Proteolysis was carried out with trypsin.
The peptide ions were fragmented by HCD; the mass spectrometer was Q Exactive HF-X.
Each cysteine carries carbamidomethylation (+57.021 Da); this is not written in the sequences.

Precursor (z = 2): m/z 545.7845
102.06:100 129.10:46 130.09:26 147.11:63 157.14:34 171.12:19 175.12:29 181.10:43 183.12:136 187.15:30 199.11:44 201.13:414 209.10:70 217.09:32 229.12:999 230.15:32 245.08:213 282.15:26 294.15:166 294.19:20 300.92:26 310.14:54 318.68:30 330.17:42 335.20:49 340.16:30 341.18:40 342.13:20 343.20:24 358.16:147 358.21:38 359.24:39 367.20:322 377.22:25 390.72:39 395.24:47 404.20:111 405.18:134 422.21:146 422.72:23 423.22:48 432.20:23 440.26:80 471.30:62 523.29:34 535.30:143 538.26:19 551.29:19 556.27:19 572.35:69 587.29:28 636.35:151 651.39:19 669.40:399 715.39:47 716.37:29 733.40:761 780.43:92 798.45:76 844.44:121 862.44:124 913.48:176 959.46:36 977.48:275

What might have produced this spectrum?
- IDEPTLQM[Oxidation]K - 0.99

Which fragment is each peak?
b2 = 229.12; y6 = 733.40; a2 = 201.13; y6-CH4SO = 669.40; y6²⁺ = 367.20; y8 = 977.48; internal DE = 245.08; y8-CH4SO = 913.48; y2 = 294.15; y5 = 636.35; b3 = 358.16; y3 = 422.21; y4 = 535.30; y3-NH3 = 405.18; y7 = 862.44; y7-H2O = 844.44; y3-H2O = 404.20; immonium E = 102.06; internal PTLQ = 440.26; y7-CH4SO = 798.45; y5-CH4SO = 572.35; y1 = 147.11; y4-CH4SO = 471.30; y6-CH4SO²⁺ = 335.20; y6-H2O = 715.39; y1-H2O = 129.10; internal PT = 199.11; internal PT-H2O = 181.10; a3 = 330.17; y3-CH4SO = 358.21; y8-H2O = 959.46; internal DE-CO = 217.09; y2-CH4SO = 230.15; y5²⁺ = 318.68; b3-H2O = 340.16; y6-NH3 = 716.37; internal PTLQM[Oxidation] = 587.29; y1-NH3 = 130.09; internal TLQ = 343.20; y7-H2O²⁺ = 422.72; internal DEP = 342.13; b5-H2O = 538.26; b5 = 556.27; internal PT-CO = 171.12

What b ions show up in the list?
b2, b3 and b5.

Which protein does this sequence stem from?
Large ribosomal subunit assembly factor BipA (typA, A0A1D2L7H3, Brochothrix thermosphacta), residues 306 to 314.

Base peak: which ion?
What appears at m/z 229.12 is b2, namely the first 2 residues (ID), charge 1+.